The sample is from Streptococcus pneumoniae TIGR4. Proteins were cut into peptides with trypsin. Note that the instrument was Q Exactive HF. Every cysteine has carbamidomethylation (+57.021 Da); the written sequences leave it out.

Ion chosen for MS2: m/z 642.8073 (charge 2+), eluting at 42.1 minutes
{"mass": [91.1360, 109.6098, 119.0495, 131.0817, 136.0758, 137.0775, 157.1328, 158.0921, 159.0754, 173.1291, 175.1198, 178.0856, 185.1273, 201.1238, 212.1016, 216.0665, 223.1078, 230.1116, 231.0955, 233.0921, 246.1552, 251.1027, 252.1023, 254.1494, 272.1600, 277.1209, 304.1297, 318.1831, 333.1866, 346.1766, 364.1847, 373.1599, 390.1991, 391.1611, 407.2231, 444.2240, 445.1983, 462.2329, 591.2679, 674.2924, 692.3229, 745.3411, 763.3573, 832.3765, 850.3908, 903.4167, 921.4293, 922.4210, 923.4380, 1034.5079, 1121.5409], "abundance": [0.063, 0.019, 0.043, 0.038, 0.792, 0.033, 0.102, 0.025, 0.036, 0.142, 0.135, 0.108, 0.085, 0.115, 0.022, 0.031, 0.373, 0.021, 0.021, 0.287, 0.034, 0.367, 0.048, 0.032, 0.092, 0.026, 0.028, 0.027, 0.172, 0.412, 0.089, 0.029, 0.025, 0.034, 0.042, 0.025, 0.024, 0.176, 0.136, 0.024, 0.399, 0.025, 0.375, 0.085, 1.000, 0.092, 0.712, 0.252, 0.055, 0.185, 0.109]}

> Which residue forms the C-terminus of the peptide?
The residue is arginine (R).

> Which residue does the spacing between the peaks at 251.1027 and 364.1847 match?
The difference is 113.0820, which corresponds to leucine or isoleucine (L/I), residue mass 113.0841.

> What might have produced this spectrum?
YSLASATEESAR [99%]

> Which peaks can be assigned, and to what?
int AS-28 131.0817 | imm Y 136.0758 | imm Y M+1 137.0775 | int LA-28 157.1328 | y1-17 158.0921 | int AS 159.0754 | int SL-28 173.1291 | y1 175.1198 | int LA 185.1273 | int SL 201.1238 | int ASA-18 212.1016 | a2 223.1078 | int ASA 230.1116 | int TE 231.0955 | b2-18 233.0921 | y2 246.1552 | b2 251.1027 | int SLA-18 254.1494 | int SLA 272.1600 | y3 333.1866 | b3-18 346.1766 | b3 364.1847 | y4-18 444.2240 | y4-17 445.1983 | y4 462.2329 | y5 591.2679 | y6 692.3229 | y7-18 745.3411 | y7 763.3573 | y8-18 832.3765 | y8 850.3908 | y9-18 903.4167 | y9 921.4293 | y10 1034.5079 | y11 1121.5409

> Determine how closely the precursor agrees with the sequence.
We calculate m/z 642.8070, so the error is +0.5 ppm.